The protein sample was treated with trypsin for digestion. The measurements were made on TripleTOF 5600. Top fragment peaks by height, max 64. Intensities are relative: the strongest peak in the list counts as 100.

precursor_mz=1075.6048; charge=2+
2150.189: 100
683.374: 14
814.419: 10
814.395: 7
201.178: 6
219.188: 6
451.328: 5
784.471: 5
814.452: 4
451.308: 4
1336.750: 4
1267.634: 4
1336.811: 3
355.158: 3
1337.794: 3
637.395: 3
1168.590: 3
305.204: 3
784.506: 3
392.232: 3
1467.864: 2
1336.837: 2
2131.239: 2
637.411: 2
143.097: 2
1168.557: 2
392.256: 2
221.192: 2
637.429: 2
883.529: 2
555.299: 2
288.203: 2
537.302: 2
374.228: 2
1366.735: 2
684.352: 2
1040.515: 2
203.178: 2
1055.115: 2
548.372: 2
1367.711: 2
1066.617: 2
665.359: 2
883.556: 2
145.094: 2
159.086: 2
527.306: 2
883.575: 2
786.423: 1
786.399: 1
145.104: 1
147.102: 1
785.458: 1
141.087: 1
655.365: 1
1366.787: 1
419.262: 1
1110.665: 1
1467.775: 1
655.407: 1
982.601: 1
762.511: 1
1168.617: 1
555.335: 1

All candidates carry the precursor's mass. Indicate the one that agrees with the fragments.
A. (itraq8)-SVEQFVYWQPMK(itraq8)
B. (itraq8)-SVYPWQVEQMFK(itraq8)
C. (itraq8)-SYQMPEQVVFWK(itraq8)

Choice C ((itraq8)-SYQMPEQVVFWK(itraq8)).

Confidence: 0.99
Marked peaks: 637.40 [y2] | 784.47 [y3] | 883.53 [y4] | 982.60 [y5] | 1110.67 [y6] | 1336.75 [y8] | 1467.78 [y9] | 555.30 [b2] | 683.37 [b3] | 814.40 [b4] | 1040.52 [b6] | 1168.56 [b7] | 1267.63 [b8] | 537.30 [b2-H2O] | 665.36 [b3-H2O] | 527.31 [a2] | 655.37 [a3] | 355.16 [int(PEQ)]